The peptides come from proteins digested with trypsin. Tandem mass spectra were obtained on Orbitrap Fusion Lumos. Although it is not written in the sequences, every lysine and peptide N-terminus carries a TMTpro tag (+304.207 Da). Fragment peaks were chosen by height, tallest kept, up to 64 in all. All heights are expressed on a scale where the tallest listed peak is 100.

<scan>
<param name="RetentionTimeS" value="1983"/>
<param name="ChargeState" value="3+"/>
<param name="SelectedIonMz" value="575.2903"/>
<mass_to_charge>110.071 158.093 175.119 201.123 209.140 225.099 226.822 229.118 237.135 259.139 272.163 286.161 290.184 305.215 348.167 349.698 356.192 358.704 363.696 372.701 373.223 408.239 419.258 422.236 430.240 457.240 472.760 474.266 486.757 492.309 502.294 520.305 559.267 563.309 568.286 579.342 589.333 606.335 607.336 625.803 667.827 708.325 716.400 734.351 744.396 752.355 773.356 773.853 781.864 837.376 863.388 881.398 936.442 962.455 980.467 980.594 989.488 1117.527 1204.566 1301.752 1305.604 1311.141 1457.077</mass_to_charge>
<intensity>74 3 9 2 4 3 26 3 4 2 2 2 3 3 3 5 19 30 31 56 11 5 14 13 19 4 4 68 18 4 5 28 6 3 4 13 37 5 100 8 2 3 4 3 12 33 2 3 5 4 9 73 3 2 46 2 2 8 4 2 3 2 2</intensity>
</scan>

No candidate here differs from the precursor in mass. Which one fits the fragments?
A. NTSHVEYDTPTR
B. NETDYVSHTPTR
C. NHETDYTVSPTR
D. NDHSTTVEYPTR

A, peptide NTSHVEYDTPTR.

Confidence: near certain
Peak assignments: 110.071 -> immonium H, 158.093 -> y1-NH3, 175.119 -> y1, 201.123 -> VE-CO internal, 209.140 -> HV-CO internal, 225.099 -> SH internal, 229.118 -> VE internal, 237.135 -> HV internal, 259.139 -> y2-NH3, 305.215 -> whole tag, 356.192 -> y3-NH3, 363.696 -> b4-H2O^2, 372.701 -> b4^2, 373.223 -> y3, 419.258 -> b1, 422.236 -> b5^2, 457.240 -> y4-NH3, 474.266 -> y4, 486.757 -> b6^2, 492.309 -> a2, 502.294 -> b2-H2O, 520.305 -> b2, 559.267 -> y9^2, 568.286 -> b7^2, 579.342 -> a3, 607.336 -> b3, 625.803 -> b8^2, 716.400 -> a4, 734.351 -> y6-H2O, 744.396 -> b4, 752.355 -> y6, 863.388 -> y7-H2O, 881.398 -> y7, 962.455 -> y8-H2O, 980.467 -> y8, 1117.527 -> y9, 1204.566 -> y10, 1305.604 -> y11